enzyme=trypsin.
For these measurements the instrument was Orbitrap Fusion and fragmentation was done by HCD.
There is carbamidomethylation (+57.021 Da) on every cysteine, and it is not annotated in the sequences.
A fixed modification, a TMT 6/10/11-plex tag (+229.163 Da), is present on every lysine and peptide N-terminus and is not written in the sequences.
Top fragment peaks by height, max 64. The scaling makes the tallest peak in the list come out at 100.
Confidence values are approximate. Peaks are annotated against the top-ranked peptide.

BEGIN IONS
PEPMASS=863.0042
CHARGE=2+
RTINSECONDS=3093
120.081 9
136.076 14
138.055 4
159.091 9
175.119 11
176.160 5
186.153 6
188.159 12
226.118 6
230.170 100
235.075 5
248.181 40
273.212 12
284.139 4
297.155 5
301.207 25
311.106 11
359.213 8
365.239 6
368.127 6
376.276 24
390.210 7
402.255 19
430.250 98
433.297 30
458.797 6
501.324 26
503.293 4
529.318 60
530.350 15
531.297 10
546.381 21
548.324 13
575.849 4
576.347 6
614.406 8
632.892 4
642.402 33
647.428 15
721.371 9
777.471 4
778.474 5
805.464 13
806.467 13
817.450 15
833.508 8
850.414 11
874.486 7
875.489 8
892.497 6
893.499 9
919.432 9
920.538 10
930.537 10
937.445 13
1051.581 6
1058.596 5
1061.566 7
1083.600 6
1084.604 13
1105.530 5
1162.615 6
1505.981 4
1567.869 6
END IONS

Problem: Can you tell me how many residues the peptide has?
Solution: It has 11 residues.

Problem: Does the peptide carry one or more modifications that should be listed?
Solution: No modifications to list.

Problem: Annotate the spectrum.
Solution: 136.08 is Y immonium; 159.09 is W immonium; 230.17 is whole tag; 273.21 is a1; 301.21 is b1; 376.28 is y1; 402.26 is a2; 430.25 is b2; 433.30 is y2; 501.32 is a3; 529.32 is b3; 546.38 is y3; 614.41 is a4; 642.40 is b4; 647.43 is y4; 777.47 is a5; 805.46 is b5; 806.47 is b5 isotope; 833.51 is y5; 874.49 is b6-H2O; 892.50 is b6; 920.54 is y6; 1083.60 is y7

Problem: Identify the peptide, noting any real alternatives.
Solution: AEVIYSWTLGK (prob. 0.99)